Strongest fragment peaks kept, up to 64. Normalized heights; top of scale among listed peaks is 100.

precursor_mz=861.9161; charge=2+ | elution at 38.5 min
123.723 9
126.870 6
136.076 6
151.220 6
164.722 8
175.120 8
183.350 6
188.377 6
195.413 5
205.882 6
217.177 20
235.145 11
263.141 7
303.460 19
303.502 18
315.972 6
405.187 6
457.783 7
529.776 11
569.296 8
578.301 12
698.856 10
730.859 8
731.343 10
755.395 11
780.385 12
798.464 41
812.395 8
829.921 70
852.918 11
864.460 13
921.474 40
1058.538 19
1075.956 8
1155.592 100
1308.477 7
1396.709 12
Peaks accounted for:
- 175.120: y1 +R
- 864.460: y8
- 921.474: y9 +G
- 1058.538: y10 +H
- 529.776: y10++
- 1155.592: y11 +P
- 578.301: y11++
- 730.859: y14++ +GTM[+15.9949]
- 812.395: y15++ +Y
- 263.141: b2 +VY
- 569.296: y11-H2O++
- 1396.709: y14-CH4SO
- 698.856: y14-CH4SO++
- 780.385: y15-CH4SO++
- 235.145: a2
- 829.921: parent-CH4SO++
- 852.918: parent-H2O++
- 136.076: immonium Y
Peptide candidates:
  VYGTM[+15.9949]PHGGYGLGLER (90%)
Modified residues: oxidation on M5; Formula: C76H115N21O23S; Theoretical neutral mass: 1721.8195 Da; Error: -1.1 ppm; Cleavages seen: 7 of 15; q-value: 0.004

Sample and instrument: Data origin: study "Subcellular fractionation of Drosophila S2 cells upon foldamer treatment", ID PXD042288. In terms of species, the sample is from Drosophila melanogaster. Experimental condition: material: cultured cells; medium: Schneider's Drosophila medium; time: 48 h. The enzyme used for digestion was trypsin. Tandem mass spectra were obtained on Q Exactive HF by means of HCD fragmentation.